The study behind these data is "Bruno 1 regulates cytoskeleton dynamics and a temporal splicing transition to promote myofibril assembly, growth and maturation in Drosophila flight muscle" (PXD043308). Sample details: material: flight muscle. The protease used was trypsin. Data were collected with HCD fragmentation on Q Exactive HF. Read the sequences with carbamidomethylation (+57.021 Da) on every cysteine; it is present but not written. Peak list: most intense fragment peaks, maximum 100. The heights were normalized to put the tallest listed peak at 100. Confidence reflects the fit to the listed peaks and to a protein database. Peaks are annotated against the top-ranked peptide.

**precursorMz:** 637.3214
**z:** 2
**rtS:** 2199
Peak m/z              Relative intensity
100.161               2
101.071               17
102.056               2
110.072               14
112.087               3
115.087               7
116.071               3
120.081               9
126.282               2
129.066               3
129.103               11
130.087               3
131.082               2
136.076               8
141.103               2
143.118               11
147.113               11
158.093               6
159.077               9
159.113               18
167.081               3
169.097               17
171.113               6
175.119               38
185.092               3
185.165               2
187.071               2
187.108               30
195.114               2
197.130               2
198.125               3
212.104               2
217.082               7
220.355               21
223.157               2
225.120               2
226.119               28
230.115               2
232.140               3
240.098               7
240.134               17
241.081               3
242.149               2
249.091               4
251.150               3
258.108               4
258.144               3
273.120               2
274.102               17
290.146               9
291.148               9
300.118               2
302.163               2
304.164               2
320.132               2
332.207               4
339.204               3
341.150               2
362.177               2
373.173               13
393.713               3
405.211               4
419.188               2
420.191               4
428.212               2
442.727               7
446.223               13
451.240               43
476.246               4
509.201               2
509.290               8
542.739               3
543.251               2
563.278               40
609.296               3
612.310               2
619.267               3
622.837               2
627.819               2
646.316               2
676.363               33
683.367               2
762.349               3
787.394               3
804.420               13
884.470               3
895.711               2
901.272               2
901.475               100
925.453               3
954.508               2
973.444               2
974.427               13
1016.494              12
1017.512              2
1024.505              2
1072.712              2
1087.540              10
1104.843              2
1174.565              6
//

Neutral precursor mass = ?
1272.628 Da, obtained as 2 × (m/z − 1.00728).

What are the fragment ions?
{"175.119": "y_1", "304.164": "y_2", "405.211": "y_3", "476.246": "y_4", "563.278": "y_5", "676.363": "y_6", "804.420": "y_7", "901.475": "y_8", "451.240": "y_8²⁺", "1016.494": "y_9", "1087.540": "y_10", "1174.565": "y_11", "187.108": "b_2", "258.144": "b_3", "373.173": "b_4", "158.093": "y_1-NH3", "787.394": "y_7-NH3", "393.713": "y_7-H2O²⁺", "442.727": "y_8-NH3²⁺", "169.097": "b_2-H2O", "240.134": "b_3-H2O", "159.113": "a_2", "131.082": "int. SA-CO", "159.077": "int. SA", "187.071": "int. AD", "198.125": "int. PQ-CO", "226.119": "int. PQ", "242.149": "int. QI", "274.102": "int. SAD", "339.204": "int. PQI", "101.071": "Q immonium", "102.056": "E immonium", "112.087": "R-NH3 immonium"}

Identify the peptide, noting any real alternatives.
VSADPQISATER [high]

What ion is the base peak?
At m/z 901.475: y_8, corresponding to the last 8 residues (PQISATER), charge 1+.

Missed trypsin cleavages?
The peptide contains none.

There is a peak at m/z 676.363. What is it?
m/z 676.363 is labelled y_6, which refers to the last 6 residues (ISATER), charge 1+.

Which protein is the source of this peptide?
LP08340p (A9UNH0), residues 169 to 180; number of other genes with the same peptide: 2.